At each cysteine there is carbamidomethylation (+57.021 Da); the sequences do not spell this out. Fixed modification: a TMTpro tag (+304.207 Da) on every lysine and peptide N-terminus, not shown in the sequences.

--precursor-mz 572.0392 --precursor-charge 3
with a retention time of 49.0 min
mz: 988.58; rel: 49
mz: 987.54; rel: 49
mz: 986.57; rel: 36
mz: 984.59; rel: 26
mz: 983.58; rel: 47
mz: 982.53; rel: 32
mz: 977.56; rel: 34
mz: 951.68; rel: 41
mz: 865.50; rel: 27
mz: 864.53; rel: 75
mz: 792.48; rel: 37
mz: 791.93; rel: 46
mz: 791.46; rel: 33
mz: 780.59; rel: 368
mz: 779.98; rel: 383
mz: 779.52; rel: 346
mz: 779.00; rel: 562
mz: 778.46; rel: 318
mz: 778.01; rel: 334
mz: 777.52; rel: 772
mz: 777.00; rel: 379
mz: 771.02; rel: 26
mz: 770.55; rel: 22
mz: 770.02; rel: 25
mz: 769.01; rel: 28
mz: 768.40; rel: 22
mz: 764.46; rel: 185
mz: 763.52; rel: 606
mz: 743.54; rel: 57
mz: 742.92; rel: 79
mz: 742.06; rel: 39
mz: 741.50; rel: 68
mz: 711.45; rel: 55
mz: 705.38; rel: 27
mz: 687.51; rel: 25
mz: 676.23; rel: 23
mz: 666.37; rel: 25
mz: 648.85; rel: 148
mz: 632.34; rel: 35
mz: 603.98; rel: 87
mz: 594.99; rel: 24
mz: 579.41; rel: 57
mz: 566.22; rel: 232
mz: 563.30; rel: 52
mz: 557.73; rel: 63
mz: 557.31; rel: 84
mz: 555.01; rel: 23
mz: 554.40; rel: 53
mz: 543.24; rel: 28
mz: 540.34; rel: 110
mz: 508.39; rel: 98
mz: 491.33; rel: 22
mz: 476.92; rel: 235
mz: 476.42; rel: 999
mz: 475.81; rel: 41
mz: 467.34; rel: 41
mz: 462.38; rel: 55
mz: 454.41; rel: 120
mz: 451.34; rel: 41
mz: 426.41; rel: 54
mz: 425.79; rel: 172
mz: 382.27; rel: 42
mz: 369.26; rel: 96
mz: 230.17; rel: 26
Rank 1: KLTPSAGK [0.99]
Mods: only the fixed ones
Chemical formula: C59[13C]21H139N13[15N]6O20
Theoretical neutral mass: 1713.0970 Da
Precursor error: -0.7 ppm
Bonds covered: 7 of 7
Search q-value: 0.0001
Ions assigned:
369.26,b1++
382.27,y5++
425.79,b2++
451.34,y1
476.42,b3++
508.39,y2
566.22,p-H2O+++
579.41,y3
603.98,b6++
666.37,y4
763.52,y5
764.46,y5 iso1
864.53,y6
865.50,y6 iso1
951.68,b3
977.56,y7

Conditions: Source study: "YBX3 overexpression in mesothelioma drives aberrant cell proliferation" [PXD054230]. This one is from Homo sapiens. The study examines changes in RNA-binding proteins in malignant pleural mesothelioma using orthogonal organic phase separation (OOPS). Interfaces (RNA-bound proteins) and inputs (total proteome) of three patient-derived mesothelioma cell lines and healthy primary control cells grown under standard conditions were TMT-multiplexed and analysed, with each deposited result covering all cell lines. Sample conditions: material: cultured cells; mixed conditions: mesothelioma patient-derived cell lines 7T, 8T, 13T and healthy primary control cells. The protease here was trypsin. MS/MS on Orbitrap Fusion Lumos, fragmentation by CID. The fragment scans are low resolution (about ±0.5 m/z).